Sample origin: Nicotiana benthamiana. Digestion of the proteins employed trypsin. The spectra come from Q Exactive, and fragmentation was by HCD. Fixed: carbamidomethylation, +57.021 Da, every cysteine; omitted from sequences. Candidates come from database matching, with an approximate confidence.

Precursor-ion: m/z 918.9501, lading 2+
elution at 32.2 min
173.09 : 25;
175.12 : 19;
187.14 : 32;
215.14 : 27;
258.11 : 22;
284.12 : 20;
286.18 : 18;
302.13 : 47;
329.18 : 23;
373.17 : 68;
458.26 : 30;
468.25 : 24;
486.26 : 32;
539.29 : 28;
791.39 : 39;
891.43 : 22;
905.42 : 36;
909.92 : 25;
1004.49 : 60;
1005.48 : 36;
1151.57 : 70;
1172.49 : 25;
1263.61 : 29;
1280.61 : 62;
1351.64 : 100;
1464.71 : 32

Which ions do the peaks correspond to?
{"173.09": "b2", "284.12": "b3-H2O", "302.13": "b3", "373.17": "b4", "458.26": "a5", "468.25": "b5-H2O", "486.26": "b5", "539.29": "b6-H2O", "791.39": "y8", "905.42": "y9", "1004.49": "y10", "1151.57": "y11", "1280.61": "y12", "1351.64": "y13", "1464.71": "y14"}

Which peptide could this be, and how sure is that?
#1 TAEALAEFVNSEGGTNVK (very strong, 99%)

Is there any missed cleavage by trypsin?
None present.

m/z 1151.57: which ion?
At m/z 1151.57: y11, corresponding to the last 11 residues (FVNSEGGTNVK), charge 1+.

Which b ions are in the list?
b2, b3, b4 and b5.